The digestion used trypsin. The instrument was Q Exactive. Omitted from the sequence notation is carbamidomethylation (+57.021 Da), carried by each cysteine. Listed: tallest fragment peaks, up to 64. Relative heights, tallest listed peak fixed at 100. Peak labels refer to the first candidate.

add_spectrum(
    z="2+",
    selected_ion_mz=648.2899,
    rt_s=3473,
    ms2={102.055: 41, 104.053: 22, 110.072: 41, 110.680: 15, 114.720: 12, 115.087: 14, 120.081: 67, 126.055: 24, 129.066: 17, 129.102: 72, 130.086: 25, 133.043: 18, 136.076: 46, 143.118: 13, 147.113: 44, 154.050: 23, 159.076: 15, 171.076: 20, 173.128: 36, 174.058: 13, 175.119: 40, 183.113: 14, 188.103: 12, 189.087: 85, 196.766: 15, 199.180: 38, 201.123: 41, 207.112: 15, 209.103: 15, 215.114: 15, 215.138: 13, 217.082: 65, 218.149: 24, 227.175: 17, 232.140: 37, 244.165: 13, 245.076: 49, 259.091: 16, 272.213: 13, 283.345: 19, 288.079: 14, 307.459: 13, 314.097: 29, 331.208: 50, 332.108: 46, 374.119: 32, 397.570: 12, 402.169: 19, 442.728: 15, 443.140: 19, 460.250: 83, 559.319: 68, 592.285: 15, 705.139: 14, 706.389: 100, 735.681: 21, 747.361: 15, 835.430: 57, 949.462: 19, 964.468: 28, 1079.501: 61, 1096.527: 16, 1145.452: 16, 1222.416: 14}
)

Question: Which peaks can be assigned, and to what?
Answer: {"102.055": "imm(E)", "120.081": "imm(F)", "175.119": "y1", "189.087": "a2", "215.114": "y2-NH3", "217.082": "b2", "232.140": "y2", "245.076": "internal-ED", "259.091": "internal-EE", "314.097": "b3-H2O", "331.208": "y3", "332.108": "b3", "374.119": "internal-EDE", "443.140": "b4-H2O", "460.250": "y4", "559.319": "y5", "706.389": "y6", "835.430": "y7", "964.468": "y8", "1079.501": "y9"}

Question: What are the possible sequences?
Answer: SEDEEFVEVGR [0.99]

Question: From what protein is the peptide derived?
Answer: cAMP-dependent protein kinase type I-alpha regulatory subunit (prkar1aa, A0A8C4F097), residues 360 to 370.